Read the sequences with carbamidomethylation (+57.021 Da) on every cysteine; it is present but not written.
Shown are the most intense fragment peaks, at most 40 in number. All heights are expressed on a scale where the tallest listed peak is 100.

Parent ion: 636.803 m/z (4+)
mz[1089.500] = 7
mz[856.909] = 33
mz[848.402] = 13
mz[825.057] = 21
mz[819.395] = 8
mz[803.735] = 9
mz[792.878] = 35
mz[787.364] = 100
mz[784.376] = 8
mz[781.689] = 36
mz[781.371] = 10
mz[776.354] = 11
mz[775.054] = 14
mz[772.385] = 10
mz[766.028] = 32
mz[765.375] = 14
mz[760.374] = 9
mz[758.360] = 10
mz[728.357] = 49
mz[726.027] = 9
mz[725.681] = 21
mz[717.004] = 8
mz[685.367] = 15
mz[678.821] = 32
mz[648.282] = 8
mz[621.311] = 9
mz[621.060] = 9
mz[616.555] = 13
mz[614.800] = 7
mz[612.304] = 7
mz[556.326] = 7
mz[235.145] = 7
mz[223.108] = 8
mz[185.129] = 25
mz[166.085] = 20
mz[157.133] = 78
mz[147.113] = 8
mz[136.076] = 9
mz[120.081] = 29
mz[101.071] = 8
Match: ALSRQEM(ox)QEVQSSRSGRGGNFGF (confidence 0.99)
Modified residues: oxidation on M7
Molecular formula: C104H166N36O37S
Monoisotopic mass: 2543.1935 Da
Share of listed intensity explained: 68%
Backbone bonds with an ion: 13 of 22
From protein: Heterogeneous nuclear ribonucleoproteins A2/B1 (HNRNPA2B1, P22626)
Residues: 187-209
Organism: Homo sapiens
Precursor neutral mass: 2543.183 Da
Order not shown by the fragments: R4-Q5, S12-N20
Peak assignments:
mz[1089.500] = 7 <b9>
mz[856.909] = 33 <y16 2+>
mz[848.402] = 13 <y16-NH3 2+>
mz[825.057] = 21 <y22 3+>
mz[819.395] = 8 <none>
mz[803.735] = 9 <none>
mz[792.878] = 35 <y15 2+>
mz[787.364] = 100 <y21 3+>
mz[784.376] = 8 <none>
mz[781.689] = 36 <none>
mz[781.371] = 10 <none>
mz[776.354] = 11 <none>
mz[775.054] = 14 <none>
mz[772.385] = 10 <none>
mz[766.028] = 32 <none>
mz[765.375] = 14 <none>
mz[760.374] = 9 <none>
mz[758.360] = 10 <y20 3+>
mz[728.357] = 49 <y14 2+>
mz[726.027] = 9 <none>
mz[725.681] = 21 <b20 3+>
mz[717.004] = 8 <none>
mz[685.367] = 15 <b6>
mz[678.821] = 32 <y13 2+>
mz[648.282] = 8 <none>
mz[621.311] = 9 <none>
mz[621.060] = 9 <none>
mz[616.555] = 13 <none>
mz[614.800] = 7 <y12 2+>
mz[612.304] = 7 <none>
mz[556.326] = 7 <b5>
mz[235.145] = 7 <none>
mz[223.108] = 8 <y2>
mz[185.129] = 25 <b2>
mz[166.085] = 20 <y1>
mz[157.133] = 78 <a2>
mz[147.113] = 8 <none>
mz[136.076] = 9 <none>
mz[120.081] = 29 <F immonium>
mz[101.071] = 8 <Q immonium>

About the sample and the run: Organism of origin: Homo sapiens. Fragmentation | HCD.